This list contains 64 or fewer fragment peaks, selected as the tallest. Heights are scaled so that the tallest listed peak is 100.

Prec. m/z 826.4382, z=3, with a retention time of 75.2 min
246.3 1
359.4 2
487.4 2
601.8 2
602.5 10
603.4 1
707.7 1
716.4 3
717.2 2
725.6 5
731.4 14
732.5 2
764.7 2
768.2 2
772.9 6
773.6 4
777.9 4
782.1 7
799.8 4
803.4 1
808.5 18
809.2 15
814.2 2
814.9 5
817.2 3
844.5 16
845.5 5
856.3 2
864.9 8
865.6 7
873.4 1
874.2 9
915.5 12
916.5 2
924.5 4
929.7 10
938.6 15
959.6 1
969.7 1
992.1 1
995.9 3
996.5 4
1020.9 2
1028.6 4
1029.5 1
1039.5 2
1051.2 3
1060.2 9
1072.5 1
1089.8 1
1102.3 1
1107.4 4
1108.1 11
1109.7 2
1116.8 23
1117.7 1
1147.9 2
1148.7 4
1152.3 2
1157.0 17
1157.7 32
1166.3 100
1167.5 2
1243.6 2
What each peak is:
- 602.5: y5
- 731.4: y6
- 844.5: y7
- 915.5: y8
- 1028.6: y9
- 1157.7: y10
- 725.6: b12 2+
- 782.1: b13 2+
- 874.2: b15 2+
- 938.6: b16 2+
- 995.9: b17 2+
- 1060.2: b18 2+
- 1116.8: b19 2+
- 1166.3: b20 2+
- 716.4: b12-H2O 2+
- 772.9: b13-H2O 2+
- 808.5: b14-H2O 2+
- 864.9: b15-H2O 2+
- 929.7: b16-H2O 2+
- 1051.2: b18-H2O 2+
- 1157.0: b20-H2O 2+
- 809.2: b14-NH3 2+ or y14 2+
- 603.4: y5 isotope
- 732.5: y6 isotope
- 845.5: y7 isotope
- 916.5: y8 isotope
- 1029.5: y9 isotope
Assignment: EKWNTSNVLFTEIAIEDQLVK - firm
PTMs: none | Cleavages seen: 10 of 20 | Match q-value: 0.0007 | Measured neutral mass: 2476.293 Da | Order taken from the database: E1-T11

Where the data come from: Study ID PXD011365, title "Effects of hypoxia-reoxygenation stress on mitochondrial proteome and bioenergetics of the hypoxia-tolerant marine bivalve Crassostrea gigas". organism=Magallana gigas. The digest was prepared with trypsin. Fragmented by CID. Fragment masses are of low resolution, good to about 0.5 m/z.